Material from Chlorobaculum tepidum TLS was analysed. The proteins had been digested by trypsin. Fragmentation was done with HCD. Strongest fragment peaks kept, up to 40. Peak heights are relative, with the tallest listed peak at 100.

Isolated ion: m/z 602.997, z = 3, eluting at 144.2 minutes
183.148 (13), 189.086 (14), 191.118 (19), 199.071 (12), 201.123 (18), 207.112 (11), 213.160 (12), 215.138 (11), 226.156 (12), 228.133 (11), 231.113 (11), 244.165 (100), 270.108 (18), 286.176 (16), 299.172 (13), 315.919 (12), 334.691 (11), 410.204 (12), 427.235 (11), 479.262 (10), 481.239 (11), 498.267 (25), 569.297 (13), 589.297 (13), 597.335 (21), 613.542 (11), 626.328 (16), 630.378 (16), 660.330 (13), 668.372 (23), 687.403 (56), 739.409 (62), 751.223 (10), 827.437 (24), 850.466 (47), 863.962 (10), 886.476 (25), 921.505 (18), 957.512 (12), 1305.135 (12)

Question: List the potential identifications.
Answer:
1. LGGAQAVAAFAYGTATIPK, 99%

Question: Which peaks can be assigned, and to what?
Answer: 215.138 = int(TI); 226.156 = y2-H2O; 228.133 = b3; 244.165 = y2; 286.176 = int(ATI); 299.172 = b4; 410.204 = b5-NH3; 481.239 = b6-NH3; 498.267 = b6; 597.335 = b7; 630.378 = y6; 668.372 = b8; 687.403 = y7; 739.409 = b9; 850.466 = y8; 886.476 = b10; 921.505 = y9; 957.512 = b11

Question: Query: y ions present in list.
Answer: y2, y6, y7, y8 and y9.

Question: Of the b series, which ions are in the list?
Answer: b3, b4, b6, b7, b8, b9, b10 and b11.

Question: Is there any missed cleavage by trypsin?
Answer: No missed sites.

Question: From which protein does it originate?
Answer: Histidinol dehydrogenase (hisD, Q8KEY6), residues 184 to 202.